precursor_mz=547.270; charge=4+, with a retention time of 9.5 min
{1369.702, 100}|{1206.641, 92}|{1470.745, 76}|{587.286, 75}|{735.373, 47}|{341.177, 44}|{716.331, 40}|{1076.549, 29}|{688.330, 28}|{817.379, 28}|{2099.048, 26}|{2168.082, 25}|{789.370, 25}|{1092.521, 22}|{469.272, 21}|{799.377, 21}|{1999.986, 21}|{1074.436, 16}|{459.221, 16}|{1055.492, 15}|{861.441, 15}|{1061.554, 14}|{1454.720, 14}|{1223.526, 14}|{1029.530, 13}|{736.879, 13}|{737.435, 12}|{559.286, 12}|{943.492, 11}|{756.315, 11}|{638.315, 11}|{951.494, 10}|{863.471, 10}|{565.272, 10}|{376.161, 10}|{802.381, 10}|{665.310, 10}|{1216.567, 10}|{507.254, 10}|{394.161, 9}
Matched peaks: 341.177 -> y3 +PPQ; 469.272 -> y4 +K; 735.373 -> y6 +HE; 863.471 -> y7 +K; 1206.641 -> y10 +ETL; 1369.702 -> y11 +Y; 1470.745 -> y12 +T; 2099.048 -> y17; 459.221 -> b4; 587.286 -> b5 +Q; 716.331 -> b6 +E; 817.379 -> b7 +T; 799.377 -> b7-H2O; 559.286 -> a5; 688.330 -> a6; 789.370 -> a7; 394.161 -> int ETY
Candidates, best first:
1. STRNQETYETLKHEKPPQ | 99%
PTMs: none | Elemental formula: C93H148N28O33 | Calculated monoisotopic mass: 2185.0764 Da | Intensity explained: 67% | Bond coverage: 10 of 17 | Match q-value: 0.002 | Protein's organism: Homo sapiens | Order taken from the database: T2-N4, E9-L11, H13-E14, P16-Q18

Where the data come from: The material is from Homo sapiens. Experimental condition: material: pleural effusion cells; clinical group: epithelioid malignant pleural mesothelioma; extract: HLA class I peptides (W6/32 immunoprecipitation). Digestion enzyme: none used. Source instrument: Bruker Daltonics timsTOF series.